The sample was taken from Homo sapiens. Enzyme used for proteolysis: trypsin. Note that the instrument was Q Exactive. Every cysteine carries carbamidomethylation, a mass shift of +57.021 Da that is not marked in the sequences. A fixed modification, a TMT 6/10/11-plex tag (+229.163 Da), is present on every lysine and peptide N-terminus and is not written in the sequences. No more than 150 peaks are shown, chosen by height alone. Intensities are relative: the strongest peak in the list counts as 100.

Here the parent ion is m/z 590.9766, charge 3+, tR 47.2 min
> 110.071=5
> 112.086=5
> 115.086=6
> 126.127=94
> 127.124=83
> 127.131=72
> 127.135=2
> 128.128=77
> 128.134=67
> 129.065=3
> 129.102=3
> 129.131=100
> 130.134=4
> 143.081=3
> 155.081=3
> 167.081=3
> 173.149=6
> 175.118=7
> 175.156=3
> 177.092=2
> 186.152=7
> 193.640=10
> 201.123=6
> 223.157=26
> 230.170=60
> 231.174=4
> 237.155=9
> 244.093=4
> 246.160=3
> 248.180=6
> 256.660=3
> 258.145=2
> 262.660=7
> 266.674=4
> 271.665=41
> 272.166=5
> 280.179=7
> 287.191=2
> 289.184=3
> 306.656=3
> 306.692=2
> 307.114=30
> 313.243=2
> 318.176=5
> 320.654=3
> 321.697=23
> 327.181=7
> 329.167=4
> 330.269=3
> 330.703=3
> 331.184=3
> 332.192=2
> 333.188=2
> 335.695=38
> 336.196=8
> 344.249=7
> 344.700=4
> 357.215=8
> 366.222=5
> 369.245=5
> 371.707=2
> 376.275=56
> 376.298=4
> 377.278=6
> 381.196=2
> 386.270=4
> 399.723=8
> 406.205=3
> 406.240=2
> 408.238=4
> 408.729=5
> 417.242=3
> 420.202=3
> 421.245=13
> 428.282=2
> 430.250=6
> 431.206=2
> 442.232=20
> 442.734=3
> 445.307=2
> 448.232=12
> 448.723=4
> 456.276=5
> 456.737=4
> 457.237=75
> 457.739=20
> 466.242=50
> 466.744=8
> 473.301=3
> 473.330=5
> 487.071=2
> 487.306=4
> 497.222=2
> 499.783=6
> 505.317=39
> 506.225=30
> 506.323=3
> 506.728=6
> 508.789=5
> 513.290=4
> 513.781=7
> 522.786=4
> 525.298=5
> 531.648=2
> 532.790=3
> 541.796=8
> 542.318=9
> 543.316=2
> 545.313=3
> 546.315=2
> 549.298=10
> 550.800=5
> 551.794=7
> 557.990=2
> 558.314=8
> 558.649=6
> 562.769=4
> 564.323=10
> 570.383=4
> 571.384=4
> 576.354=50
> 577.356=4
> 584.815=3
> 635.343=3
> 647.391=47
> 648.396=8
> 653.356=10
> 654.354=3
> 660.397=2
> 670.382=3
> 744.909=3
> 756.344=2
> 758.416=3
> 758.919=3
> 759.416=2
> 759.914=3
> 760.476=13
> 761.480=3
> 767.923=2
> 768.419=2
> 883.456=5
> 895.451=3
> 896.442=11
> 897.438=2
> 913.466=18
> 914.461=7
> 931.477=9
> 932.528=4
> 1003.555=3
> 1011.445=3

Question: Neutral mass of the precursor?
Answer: 1769.908 Da, found by subtracting 1.00728 from the m/z and multiplying the difference by 3.

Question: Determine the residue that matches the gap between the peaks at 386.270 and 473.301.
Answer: With a residue mass of 87.032, serine (S) matches the gap of 87.031.

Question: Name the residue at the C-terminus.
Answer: Lysine [K].

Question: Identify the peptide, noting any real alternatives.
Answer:
#1 RSS[+79.9663]QAGDIAAEK - 0.99

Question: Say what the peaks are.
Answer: 376.275 y1, 505.317 y2, 576.354 y3, 647.391 y4, 760.476 y5, 932.528 y7, 1003.555 y8, 386.270 b1, 193.640 b1 2+, 473.301 b2, 237.155 b2 2+, 320.654 b3 2+, 420.202 b5 2+, 1011.445 b7, 506.225 b7 2+, 562.769 b8 2+, 487.306 y2-H2O, 456.276 b2-NH3, 542.318 b3-H3PO4, 271.665 b3-H3PO4 2+, 670.382 b4-H3PO4, 335.695 b4-H3PO4 2+, 399.723 b6-H3PO4 2+, 913.466 b7-H3PO4, 457.237 b7-H3PO4 2+, 497.222 b7-H2O 2+, 513.781 b8-H3PO4 2+, 549.298 b9-H3PO4 2+, 584.815 b10-H3PO4 2+, 445.307 a2, 558.314 prec-H3PO4 3+, 115.086 int(AA-CO), 129.065 int(AG), 143.081 int(AA), 244.093 int(AGD), 112.086 Imm-R-NH3, 230.170 cleaved tag, 126.127 tag reporter, 127.124 tag reporter, 127.131 tag reporter, 127.135 tag reporter, 128.128 tag reporter, 128.134 tag reporter, 129.131 tag reporter, 130.134 tag reporter, 231.174 cleaved tag iso1, 272.166 b3-H3PO4 2+ iso1, 336.196 b4-H3PO4 2+ iso1, 377.278 y1 iso1, 457.739 b7-H3PO4 2+ iso1, 506.323 y2 iso1, 506.728 b7 2+ iso1, 543.316 b3-H3PO4 iso1, 558.649 prec-H3PO4 3+ iso1, 577.356 y3 iso1, 648.396 y4 iso1, 761.480 y5 iso1

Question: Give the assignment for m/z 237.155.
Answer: For m/z 237.155, the assignment is b2 2+: the first 2 residues (RS), charge 2+.

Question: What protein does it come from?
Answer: Histone-lysine N-methyltransferase SETD5 (SETD5, Q9C0A6), residues 589 to 600.

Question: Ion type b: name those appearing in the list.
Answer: b1, b2, b3, b5, b7 and b8.